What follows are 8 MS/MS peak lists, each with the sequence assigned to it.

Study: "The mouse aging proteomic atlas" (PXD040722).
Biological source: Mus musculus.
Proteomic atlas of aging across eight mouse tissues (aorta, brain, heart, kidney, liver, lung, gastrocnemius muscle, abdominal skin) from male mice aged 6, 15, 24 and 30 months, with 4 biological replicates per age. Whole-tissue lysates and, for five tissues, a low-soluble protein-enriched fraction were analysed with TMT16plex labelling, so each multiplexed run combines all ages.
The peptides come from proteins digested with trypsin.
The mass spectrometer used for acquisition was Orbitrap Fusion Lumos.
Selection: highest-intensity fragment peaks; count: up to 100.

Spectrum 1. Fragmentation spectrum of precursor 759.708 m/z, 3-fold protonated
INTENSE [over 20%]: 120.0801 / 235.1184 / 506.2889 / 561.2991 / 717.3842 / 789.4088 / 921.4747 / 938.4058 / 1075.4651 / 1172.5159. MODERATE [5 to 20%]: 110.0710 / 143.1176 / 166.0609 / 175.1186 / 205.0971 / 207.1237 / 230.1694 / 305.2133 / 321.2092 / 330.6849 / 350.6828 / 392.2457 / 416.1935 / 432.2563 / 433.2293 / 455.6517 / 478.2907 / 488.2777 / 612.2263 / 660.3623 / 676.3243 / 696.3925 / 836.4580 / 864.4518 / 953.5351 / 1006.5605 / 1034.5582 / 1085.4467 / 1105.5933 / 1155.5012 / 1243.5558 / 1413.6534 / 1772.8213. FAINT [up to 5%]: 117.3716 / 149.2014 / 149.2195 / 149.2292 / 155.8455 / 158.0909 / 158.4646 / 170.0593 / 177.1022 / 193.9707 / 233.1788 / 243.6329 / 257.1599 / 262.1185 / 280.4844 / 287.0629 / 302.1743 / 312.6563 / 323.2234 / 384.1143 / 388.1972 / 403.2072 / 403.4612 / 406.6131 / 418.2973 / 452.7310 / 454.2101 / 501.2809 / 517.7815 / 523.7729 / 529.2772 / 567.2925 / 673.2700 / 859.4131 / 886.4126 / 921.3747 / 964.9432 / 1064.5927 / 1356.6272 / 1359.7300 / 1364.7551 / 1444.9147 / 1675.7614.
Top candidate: [+304.2071]-SNPGGFGIAPHC[+45.9877]LDEGTVR (prob. 0.90)
Taxon: Mus musculus
Measured neutral mass: 2276.102 Da
Peak assignments: 175.12 is y(1) | 432.26 is y(4) | 561.30 is y(5) | 676.32 is y(6) | 789.41 is y(7) | 938.41 is y(8) | 1075.47 is y(9) | 1172.52 is y(10) | 1243.56 is y(11) | 1356.63 is y(12) | 1413.65 is y(13) | 886.41 is y(17)++ | 392.25 is b(1) | 506.29 is b(2) | 660.36 is b(4) | 717.38 is b(5) | 864.45 is b(6) | 921.47 is b(7) | 1034.56 is b(8) | 1105.59 is b(9) | 158.09 is y(1)-NH3 | 257.16 is y(2)-NH3 | 921.37 is y(8)-NH3 | 488.28 is b(2)-H2O | 478.29 is a(2) | 836.46 is a(6) | 1006.56 is a(8) | 177.10 is internal GF-CO | 205.10 is internal GF | 207.12 is internal PH-CO | 235.12 is internal PH | 262.12 is internal GGF | 287.06 is internal HC[+45.9877] | 384.11 is internal PHC[+45.9877] | 416.19 is internal PGGFG | 529.28 is internal PGGFGI | 612.23 is internal PHC[+45.9877]LD | 110.07 is imm(H) | 120.08 is imm(F) | 305.21 is whole tag

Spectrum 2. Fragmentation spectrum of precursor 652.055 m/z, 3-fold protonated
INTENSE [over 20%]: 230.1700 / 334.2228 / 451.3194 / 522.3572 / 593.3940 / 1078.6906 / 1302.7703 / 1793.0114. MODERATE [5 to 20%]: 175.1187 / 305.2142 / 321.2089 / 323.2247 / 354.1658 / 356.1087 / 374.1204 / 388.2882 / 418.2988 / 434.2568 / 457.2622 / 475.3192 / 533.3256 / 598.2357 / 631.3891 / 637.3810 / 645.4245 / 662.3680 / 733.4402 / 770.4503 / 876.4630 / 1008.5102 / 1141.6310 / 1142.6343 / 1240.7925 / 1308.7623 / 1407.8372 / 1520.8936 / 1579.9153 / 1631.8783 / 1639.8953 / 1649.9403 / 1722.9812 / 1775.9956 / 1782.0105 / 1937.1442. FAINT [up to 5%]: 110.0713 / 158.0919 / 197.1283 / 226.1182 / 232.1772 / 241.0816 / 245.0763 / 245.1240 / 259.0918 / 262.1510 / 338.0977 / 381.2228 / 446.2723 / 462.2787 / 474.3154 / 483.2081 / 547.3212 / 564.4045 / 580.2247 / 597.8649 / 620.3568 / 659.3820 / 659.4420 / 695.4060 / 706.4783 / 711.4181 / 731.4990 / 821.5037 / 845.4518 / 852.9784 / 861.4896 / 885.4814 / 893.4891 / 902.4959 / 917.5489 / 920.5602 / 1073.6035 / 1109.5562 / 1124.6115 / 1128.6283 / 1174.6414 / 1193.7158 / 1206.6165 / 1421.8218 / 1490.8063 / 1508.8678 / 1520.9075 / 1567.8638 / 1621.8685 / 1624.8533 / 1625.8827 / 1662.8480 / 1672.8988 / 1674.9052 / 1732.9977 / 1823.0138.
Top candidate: (tmtpro)-EVEVDK(tmtpro)VTALSR (prob. 0.99)
Taxon: Mus musculus
Measured neutral mass: 1953.143 Da
Order taken from the database: none
Peak assignments: 175.12 is y(1) | 262.15 is y(2) | 446.27 is y(4) | 547.32 is y(5) | 1078.69 is y(7) | 1193.72 is y(8) | 1421.82 is y(10) | 711.42 is y(10)++ | 1520.89 is y(11) | 434.26 is b(1) | 533.33 is b(2) | 662.37 is b(3) | 876.46 is b(5) | 1308.76 is b(6) | 1407.84 is b(7) | 1508.87 is b(8) | 1579.92 is b(9) | 158.09 is y(1)-NH3 | 245.12 is y(2)-NH3 | 305.21 is whole tag

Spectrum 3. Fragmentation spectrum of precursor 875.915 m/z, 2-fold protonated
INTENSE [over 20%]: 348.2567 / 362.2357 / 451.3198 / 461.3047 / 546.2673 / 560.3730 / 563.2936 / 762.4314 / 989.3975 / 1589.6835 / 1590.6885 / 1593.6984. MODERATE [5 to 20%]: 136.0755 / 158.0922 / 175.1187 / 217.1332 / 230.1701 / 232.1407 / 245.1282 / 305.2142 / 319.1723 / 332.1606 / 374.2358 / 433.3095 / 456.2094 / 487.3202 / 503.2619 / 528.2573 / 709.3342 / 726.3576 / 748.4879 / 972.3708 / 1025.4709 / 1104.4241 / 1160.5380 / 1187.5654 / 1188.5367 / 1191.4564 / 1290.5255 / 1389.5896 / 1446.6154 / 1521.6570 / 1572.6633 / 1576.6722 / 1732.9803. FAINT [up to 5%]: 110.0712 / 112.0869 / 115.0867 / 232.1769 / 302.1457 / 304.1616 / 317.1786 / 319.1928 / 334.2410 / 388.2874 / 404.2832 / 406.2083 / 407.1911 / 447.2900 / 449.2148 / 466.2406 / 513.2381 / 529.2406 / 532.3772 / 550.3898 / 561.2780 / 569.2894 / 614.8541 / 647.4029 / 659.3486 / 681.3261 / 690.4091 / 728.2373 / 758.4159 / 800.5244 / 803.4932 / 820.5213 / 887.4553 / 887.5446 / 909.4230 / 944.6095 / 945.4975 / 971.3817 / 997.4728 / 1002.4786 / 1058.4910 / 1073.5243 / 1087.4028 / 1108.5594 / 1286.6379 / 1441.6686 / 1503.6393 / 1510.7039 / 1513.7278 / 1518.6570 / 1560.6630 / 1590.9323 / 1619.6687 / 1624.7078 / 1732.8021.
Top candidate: [+304.2071]-GVVSDNC[+45.9877]YPFSGR (prob. 0.90)
Taxon: Mus musculus
Measured neutral mass: 1749.815 Da
Peak assignments: 175.12 is y(1) | 232.14 is y(2) | 319.17 is y(3) | 466.24 is y(4) | 563.29 is y(5) | 726.36 is y(6) | 989.40 is y(8) | 1104.42 is y(9) | 1191.46 is y(10) | 1290.53 is y(11) | 1389.59 is y(12) | 362.24 is b(1) | 461.30 is b(2) | 560.37 is b(3) | 647.40 is b(4) | 762.43 is b(5) | 1025.47 is b(7) | 1188.54 is b(8) | 158.09 is y(1)-NH3 | 302.15 is y(3)-NH3 | 449.21 is y(4)-NH3 | 546.27 is y(5)-NH3 | 709.33 is y(6)-NH3 | 971.38 is y(8)-H2O | 972.37 is y(8)-NH3 | 1087.40 is y(9)-NH3 | 334.24 is a(1) | 433.31 is a(2) | 532.38 is a(3) | 997.47 is a(7) | 1160.54 is a(8) | 217.13 is internal PF-CO | 245.13 is internal PF | 332.16 is internal PFS | 112.09 is imm(R-NH3) | 136.08 is imm(Y) | 305.21 is whole tag

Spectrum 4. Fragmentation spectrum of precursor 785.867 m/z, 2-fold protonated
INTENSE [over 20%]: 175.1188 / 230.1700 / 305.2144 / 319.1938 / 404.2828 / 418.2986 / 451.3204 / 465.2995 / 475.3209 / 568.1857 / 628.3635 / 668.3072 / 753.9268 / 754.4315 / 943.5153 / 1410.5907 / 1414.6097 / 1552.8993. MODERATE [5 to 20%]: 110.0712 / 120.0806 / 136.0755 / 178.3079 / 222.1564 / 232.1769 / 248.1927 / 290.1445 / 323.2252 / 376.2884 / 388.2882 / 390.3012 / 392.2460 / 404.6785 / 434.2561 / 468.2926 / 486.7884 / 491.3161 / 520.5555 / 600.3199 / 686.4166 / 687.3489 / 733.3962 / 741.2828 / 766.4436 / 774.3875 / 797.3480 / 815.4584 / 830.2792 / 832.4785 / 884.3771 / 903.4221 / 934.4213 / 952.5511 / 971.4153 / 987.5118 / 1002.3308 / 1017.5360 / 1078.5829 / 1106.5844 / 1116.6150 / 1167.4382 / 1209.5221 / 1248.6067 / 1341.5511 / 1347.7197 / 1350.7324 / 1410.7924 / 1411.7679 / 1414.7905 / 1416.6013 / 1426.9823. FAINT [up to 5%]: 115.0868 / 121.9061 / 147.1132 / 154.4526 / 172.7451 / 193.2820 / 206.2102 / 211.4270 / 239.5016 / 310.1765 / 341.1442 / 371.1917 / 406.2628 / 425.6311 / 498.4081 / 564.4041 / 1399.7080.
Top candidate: [+304.2071]-VC[+45.9877]DESSC[+45.9877]K[+304.2071] (prob. 0.90)
Taxon: Mus musculus
Measured neutral mass: 1569.719 Da
Peak assignments: 451.32 is y(1) | 600.32 is y(2) | 687.35 is y(3) | 774.39 is y(4) | 903.42 is y(5) | 1167.44 is y(7) | 404.28 is b(1) | 668.31 is b(3) | 797.35 is b(4) | 884.38 is b(5) | 971.42 is b(6) | 376.29 is a(1) | 305.21 is whole tag

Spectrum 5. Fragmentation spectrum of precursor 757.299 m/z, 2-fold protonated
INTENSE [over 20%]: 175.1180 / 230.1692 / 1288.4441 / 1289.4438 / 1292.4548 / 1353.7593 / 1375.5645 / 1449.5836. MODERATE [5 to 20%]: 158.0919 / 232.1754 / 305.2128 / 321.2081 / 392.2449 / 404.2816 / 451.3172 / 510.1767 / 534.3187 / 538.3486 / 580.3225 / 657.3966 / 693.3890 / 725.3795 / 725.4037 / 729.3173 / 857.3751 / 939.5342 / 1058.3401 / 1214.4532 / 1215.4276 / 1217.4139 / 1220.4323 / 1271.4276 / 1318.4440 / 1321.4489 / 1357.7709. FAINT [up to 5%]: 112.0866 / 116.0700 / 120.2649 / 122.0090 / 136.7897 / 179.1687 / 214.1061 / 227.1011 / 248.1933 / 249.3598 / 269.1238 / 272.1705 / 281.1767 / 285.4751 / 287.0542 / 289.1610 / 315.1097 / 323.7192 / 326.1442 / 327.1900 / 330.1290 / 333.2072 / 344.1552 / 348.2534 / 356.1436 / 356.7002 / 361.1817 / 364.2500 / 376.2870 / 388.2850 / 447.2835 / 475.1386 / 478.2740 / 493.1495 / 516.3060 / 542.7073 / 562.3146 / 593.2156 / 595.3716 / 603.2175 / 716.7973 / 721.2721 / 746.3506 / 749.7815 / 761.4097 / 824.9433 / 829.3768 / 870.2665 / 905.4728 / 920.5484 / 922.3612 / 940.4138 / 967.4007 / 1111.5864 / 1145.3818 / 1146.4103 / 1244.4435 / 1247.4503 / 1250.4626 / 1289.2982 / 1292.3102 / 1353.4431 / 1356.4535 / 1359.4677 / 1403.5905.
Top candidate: [+304.2071]-SSTC[+45.9877]QM[+15.9949]C[+45.9877]GER (prob. 0.90)
Taxon: Mus musculus
Measured neutral mass: 1512.583 Da
Peak assignments: 175.12 is y(1) | 361.18 is y(3) | 510.18 is y(4) | 392.24 is b(1) | 580.32 is b(3) | 729.32 is b(4) | 857.38 is b(5) | 158.09 is y(1)-NH3 | 344.16 is y(3)-NH3 | 493.15 is y(4)-NH3 | 593.22 is y(5)-CH4SO | 721.27 is y(6)-CH4SO | 870.27 is y(7)-CH4SO | 1058.34 is y(9)-CH4SO | 562.31 is b(3)-H2O | 940.41 is b(6)-CH4SO | 1321.45 is b(9)-H2O | 364.25 is a(1) | 829.38 is a(5) | 112.09 is imm(R-NH3) | 305.21 is whole tag

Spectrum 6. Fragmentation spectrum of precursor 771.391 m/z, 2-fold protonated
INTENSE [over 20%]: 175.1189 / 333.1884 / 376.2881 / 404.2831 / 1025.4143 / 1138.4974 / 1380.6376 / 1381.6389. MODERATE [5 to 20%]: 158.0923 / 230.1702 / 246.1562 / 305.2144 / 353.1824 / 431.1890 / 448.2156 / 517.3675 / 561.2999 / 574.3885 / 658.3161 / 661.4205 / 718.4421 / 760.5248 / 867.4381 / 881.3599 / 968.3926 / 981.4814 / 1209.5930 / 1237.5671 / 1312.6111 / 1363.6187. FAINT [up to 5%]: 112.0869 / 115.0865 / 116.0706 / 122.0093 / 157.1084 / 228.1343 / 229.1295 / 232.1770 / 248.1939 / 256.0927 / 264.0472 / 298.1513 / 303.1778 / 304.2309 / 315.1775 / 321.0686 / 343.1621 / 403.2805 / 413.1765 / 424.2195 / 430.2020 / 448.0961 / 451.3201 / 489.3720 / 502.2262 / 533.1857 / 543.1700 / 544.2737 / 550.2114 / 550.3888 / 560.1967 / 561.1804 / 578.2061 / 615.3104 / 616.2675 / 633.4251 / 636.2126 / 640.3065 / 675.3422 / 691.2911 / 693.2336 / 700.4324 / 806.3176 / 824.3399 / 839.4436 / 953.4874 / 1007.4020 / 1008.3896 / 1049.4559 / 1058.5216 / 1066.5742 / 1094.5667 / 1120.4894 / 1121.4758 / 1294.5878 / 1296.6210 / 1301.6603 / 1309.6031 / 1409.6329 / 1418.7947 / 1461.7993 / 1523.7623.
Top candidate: [+304.2071]-VIGSGC[+45.9877]NLDSAR (prob. 0.90)
Measured neutral mass: 1540.767 Da
Peak assignments: 175.12 is y(1) | 246.16 is y(2) | 333.19 is y(3) | 448.22 is y(4) | 561.30 is y(5) | 675.34 is y(6) | 824.34 is y(7) | 881.36 is y(8) | 968.39 is y(9) | 1025.41 is y(10) | 1138.50 is y(11) | 404.28 is b(1) | 517.37 is b(2) | 574.39 is b(3) | 661.42 is b(4) | 718.44 is b(5) | 867.44 is b(6) | 981.48 is b(7) | 1094.57 is b(8) | 1209.59 is b(9) | 1296.62 is b(10) | 157.11 is y(1)-H2O | 158.09 is y(1)-NH3 | 229.13 is y(2)-NH3 | 315.18 is y(3)-H2O | 430.20 is y(4)-H2O | 431.19 is y(4)-NH3 | 544.27 is y(5)-NH3 | 658.32 is y(6)-NH3 | 1007.40 is y(10)-H2O | 1008.39 is y(10)-NH3 | 1120.49 is y(11)-H2O | 1121.48 is y(11)-NH3 | 700.43 is b(5)-H2O | 376.29 is a(1) | 489.37 is a(2) | 633.43 is a(4) | 839.44 is a(6) | 953.49 is a(7) | 1066.57 is a(8) | 228.13 is internal NL | 264.05 is internal C[+45.9877]N | 321.07 is internal GC[+45.9877]N | 343.16 is internal NLD | 112.09 is imm(R-NH3) | 305.21 is whole tag

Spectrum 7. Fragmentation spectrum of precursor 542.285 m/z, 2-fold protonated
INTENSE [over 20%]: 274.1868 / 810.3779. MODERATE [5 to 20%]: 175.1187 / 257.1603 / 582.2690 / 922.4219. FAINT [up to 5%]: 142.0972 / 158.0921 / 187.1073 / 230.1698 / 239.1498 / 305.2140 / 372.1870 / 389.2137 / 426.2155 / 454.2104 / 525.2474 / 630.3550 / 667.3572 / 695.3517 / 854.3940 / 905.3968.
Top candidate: [+304.2071]-C[+45.9877]AGIDVR (prob. 0.90)
Taxon: Mus musculus
Measured neutral mass: 1082.555 Da
Peak assignments: 175.12 is y(1) | 274.19 is y(2) | 389.21 is y(3) | 630.36 is y(6) | 454.21 is b(1) | 525.25 is b(2) | 582.27 is b(3) | 695.35 is b(4) | 810.38 is b(5) | 158.09 is y(1)-NH3 | 257.16 is y(2)-NH3 | 372.19 is y(3)-NH3 | 426.22 is a(1) | 667.36 is a(4) | 305.21 is whole tag

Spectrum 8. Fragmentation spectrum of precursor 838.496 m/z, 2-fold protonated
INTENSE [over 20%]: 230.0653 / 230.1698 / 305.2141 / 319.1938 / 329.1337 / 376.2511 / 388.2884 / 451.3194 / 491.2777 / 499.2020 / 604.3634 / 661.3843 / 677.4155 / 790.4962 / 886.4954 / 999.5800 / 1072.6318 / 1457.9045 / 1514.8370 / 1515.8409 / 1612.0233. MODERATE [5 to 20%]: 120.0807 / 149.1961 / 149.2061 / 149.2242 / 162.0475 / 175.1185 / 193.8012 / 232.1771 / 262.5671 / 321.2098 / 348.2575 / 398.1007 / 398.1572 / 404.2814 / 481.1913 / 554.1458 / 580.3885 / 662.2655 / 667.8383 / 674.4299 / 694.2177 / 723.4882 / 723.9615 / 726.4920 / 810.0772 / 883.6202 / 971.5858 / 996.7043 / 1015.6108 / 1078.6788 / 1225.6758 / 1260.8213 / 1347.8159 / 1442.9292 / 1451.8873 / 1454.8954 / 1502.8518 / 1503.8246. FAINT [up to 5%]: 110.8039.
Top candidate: (tmtpro)-ADLGPQLPEK(tmtpro) (prob. 0.99)
Taxon: Mus musculus
Measured neutral mass: 1674.977 Da
Order taken from the database: P5-Q6, P8-E9
Peak assignments: 451.32 is y(1) | 677.42 is y(3) | 790.50 is y(4) | 1015.61 is y(6) | 1072.63 is y(7) | 376.25 is b(1) | 491.28 is b(2) | 604.36 is b(3) | 661.38 is b(4) | 886.50 is b(6) | 999.58 is b(7) | 1225.68 is b(9) | 348.26 is a(1) | 971.59 is a(7) | 305.21 is whole tag